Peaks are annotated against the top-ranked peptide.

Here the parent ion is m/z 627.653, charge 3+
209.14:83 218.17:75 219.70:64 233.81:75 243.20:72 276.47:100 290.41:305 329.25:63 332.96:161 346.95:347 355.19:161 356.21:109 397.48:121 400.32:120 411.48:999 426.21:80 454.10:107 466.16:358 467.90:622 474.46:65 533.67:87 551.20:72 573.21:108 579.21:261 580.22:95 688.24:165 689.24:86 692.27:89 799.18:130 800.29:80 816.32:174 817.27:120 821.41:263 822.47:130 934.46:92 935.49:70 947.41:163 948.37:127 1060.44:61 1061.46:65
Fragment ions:
m/z 218.17: y_2 +AK
m/z 355.19: y_3 +H
m/z 426.21: y_4 +A
m/z 573.21: y_5 +F
m/z 688.24: y_6 +D
m/z 816.32: y_7 +Q
m/z 947.41: y_8 +M
m/z 474.46: y_8 2+
m/z 1060.44: y_9 +L
m/z 397.48: y_10 3+ +E
m/z 329.25: b_3 +GRD
m/z 466.16: b_4 +H
m/z 233.81: b_4 2+
m/z 579.21: b_5 +L
m/z 290.41: b_5 2+
m/z 692.27: b_6 +L
m/z 346.95: b_6 2+
m/z 821.41: b_7 +E
m/z 411.48: b_7 2+
m/z 934.46: b_8 +L
m/z 467.90: b_8 2+
m/z 533.67: b_9 2+ +M
m/z 580.22: b_5 isotope
m/z 689.24: y_6 isotope
m/z 822.47: b_7 isotope
m/z 935.49: b_8 isotope
Best hit: GRDHLLELMQDFAHAK
Assignment confidence: very high, 99%
Intensity explained: 78%; Species: Bacillus subtilis; Order not fixed by the main ion series: G1-D3, A15-K16

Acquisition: Sample from Bacillus subtilis subsp. subtilis NCIB 3610 = ATCC 6051 = DSM 10. Sample conditions: strain: NCIB 3610; material: pellicle biofilm cells; time: 28 h. Digested with trypsin. Fragmentation was carried out by HCD. MS2 resolution: low (0.5 m/z tolerance).